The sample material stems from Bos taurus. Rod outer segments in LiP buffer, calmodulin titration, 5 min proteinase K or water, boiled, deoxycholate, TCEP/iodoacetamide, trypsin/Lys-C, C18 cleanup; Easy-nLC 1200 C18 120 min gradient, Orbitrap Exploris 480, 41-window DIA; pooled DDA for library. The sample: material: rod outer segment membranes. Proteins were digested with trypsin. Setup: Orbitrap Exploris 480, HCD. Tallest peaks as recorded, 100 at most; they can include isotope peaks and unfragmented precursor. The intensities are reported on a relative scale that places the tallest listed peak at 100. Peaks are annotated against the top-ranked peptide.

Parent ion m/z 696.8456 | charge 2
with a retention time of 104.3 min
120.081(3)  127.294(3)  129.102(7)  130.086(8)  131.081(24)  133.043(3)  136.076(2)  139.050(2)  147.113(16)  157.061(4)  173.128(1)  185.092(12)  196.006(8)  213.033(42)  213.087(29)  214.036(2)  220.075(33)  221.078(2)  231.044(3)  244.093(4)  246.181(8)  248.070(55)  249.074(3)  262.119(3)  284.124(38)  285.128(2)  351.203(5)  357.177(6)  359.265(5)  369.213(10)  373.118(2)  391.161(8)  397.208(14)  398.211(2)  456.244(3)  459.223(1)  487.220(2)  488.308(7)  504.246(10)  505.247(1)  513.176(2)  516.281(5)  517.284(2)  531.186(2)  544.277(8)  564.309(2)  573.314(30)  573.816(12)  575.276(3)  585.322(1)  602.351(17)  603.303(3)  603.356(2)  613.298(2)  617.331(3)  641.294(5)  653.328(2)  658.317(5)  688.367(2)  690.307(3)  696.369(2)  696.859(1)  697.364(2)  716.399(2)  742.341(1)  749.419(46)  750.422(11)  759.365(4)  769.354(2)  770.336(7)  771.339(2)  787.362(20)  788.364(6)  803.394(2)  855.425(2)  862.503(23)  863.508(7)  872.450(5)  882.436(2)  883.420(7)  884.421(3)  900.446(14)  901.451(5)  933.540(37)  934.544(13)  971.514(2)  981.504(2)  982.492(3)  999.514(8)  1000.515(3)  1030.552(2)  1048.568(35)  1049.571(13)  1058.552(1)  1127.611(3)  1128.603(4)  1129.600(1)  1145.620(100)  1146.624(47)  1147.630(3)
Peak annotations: 147.11 is y1 +K | 246.18 is y2 +V | 359.27 is y3 +L | 488.31 is y4 +E | 602.35 is y5 +N | 749.42 is y6 +F | 862.50 is y7 +L | 933.54 is y8 +A | 1048.57 is y9 +D | 1145.62 is y10 +P | 573.31 is y10++ | 653.33 is y11++ +C(+57.02) | 248.07 is b2 +SC(+57.02) | 531.19 is b5 +PDA | 129.10 is y1-H2O | 130.09 is y1-NH3 | 585.32 is y5-NH3 | 1030.55 is y9-H2O | 1127.61 is y10-H2O | 1128.60 is y10-NH3 | 564.31 is y10-H2O++ | 513.18 is b5-H2O | 220.08 is a2 | 185.09 is int(PD-CO) | 213.09 is int(PD) | 244.09 is int(NE) | 262.12 is int(FN) | 284.12 is int(PDA) | 357.18 is int(NEL) | 373.12 is int(C(+57.02)PD) | 391.16 is int(FNE) | 397.21 is int(PDAL) | 456.24 is int(NELV) | 504.25 is int(LFNE) | 544.28 is int(PDALF) | 658.32 is int(PDALFN) | 120.08 is F immonium | 133.04 is C(cam) immonium | 221.08 is a2 13C | 249.07 is b2 13C | 285.13 is int(PDA) 13C | 398.21 is int(PDAL) 13C | 505.25 is int(LFNE) 13C | 573.82 is y10++ 13C | 603.36 is y5 13C | 750.42 is y6 13C | 863.51 is y7 13C | 934.54 is y8 13C | 1049.57 is y9 13C | 1129.60 is y10-NH3 13C | 1146.62 is y10 13C | 1147.63 is y10 13C2
Likeliest peptide: SC(+57.02)PDALFNELVK
Chance of being right: 99%
Modifications: carbamidomethylation on C2; Theoretical neutral mass: 1391.6755 Da; Mass error: +0.8 ppm; Bonds covered: 11 of 11; Neutral mass: 1391.677 Da; Cleavage: one end was not made by the enzyme; Order taken from the database: none